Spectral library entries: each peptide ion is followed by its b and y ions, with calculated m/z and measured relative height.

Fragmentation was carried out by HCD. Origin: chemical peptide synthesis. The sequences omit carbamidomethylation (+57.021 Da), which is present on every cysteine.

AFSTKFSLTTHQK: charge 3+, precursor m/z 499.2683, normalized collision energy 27
<peaks>
    [147.113,2] = y1+
    [219.113,15] = b2+
    [275.171,3] = y2+
    [306.145,1] = b3+
    [307.666,3] = y5++
    [412.230,4] = y3+
    [481.259,3] = y8++
    [513.278,8] = y4+
    [545.306,8] = y9++
    [595.830,9] = y10++
    [611.317,1] = b11++
    [614.326,14] = y5+
    [639.346,100] = y11++
    [675.346,1] = b12++
    [712.880,17] = y12++
    [727.410,3] = y6+
    [769.388,4] = b7+
    [814.442,6] = y7+
    [882.472,1] = b8+
    [961.510,7] = y8+
</peaks>

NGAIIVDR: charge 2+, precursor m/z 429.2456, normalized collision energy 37
<peaks>
    [172.072,57] = b2+
    [175.119,95] = y1+
    [243.109,55] = b3+
    [290.146,12] = y2+
    [389.214,56] = y3+
    [502.298,100] = y4+
    [615.382,68] = y5+
    [686.420,16] = y6+
    [743.441,15] = y7+
</peaks>

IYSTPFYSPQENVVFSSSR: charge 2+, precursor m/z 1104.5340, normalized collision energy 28
<peaks>
    [175.119,3] = y1+
    [262.151,5] = y2+
    [277.155,29] = b2+
    [349.183,9] = y3+
    [364.187,8] = b3+
    [436.215,22] = y4+
    [465.234,5] = b4+
    [562.287,1] = b5+
    [583.283,33] = y5+
    [625.312,7] = y11++
    [668.828,3] = y12++
    [682.352,20] = y6+
    [709.356,4] = b6+
    [750.360,2] = y13++
    [781.420,4] = y7+
    [872.419,100] = b7+
    [895.463,10] = y8+
    [922.944,18] = y16++
    [959.451,4] = b8+
    [966.460,3] = y17++
    [1024.506,7] = y9+
    [1047.992,1] = y18++
    [1152.564,3] = y10+
    [1249.617,83] = y11+
    [1336.649,56] = y12+
    [1499.713,14] = y13+
    [1526.716,1] = b13+
    [1646.781,3] = y14+
    [1743.834,14] = y15+
</peaks>

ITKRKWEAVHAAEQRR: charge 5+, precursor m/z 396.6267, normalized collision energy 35
<peaks>
    [166.114,5] = y2++
    [175.119,47] = y1+
    [215.139,3] = b2+
    [230.143,47] = y3++
    [289.823,41] = y7+++
    [294.664,2] = y4++
    [322.846,4] = y8+++
    [330.183,17] = y5++
    [331.220,1] = y2+
    [346.525,3] = y9+++
    [365.701,74] = y6++
    [434.231,100] = y7++
    [459.279,5] = y3+
    [483.765,30] = y8++
    [507.298,4] = b8++
    [519.284,47] = y9++
    [546.297,17] = y13+++
    [556.832,3] = b9++
    [583.805,24] = y10++
    [588.321,3] = y4+
    [588.996,11] = y14+++
    [625.362,2] = b10++
    [659.358,4] = y5+
    [676.845,4] = y11++
    [730.395,8] = y6+
    [740.892,2] = y12++
</peaks>

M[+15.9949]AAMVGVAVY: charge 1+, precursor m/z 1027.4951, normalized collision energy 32
<peaks>
    [182.081,3] = y1+
    [219.080,74] = b2+
    [281.150,4] = y2+
    [290.117,100] = b3+
    [421.157,63] = b4+
    [520.226,21] = b5+
    [577.247,36] = b6+
    [607.345,1] = y6+
    [676.316,14] = b7+
    [747.353,13] = b8+
    [846.421,2] = b9+
</peaks>

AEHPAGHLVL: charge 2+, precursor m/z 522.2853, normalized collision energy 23
<peaks>
    [132.102,1] = y1+
    [201.087,2] = b2+
    [231.170,13] = y2+
    [338.146,27] = b3+
    [344.254,1] = y3+
    [350.662,14] = b7++
    [407.204,80] = b8++
    [422.245,24] = y8++
    [456.738,100] = b9++
    [486.767,1] = y9++
    [609.372,1] = y6+
    [700.316,16] = b7+
    [706.425,32] = y7+
    [813.400,18] = b8+
    [843.484,3] = y8+
    [912.469,3] = b9+
</peaks>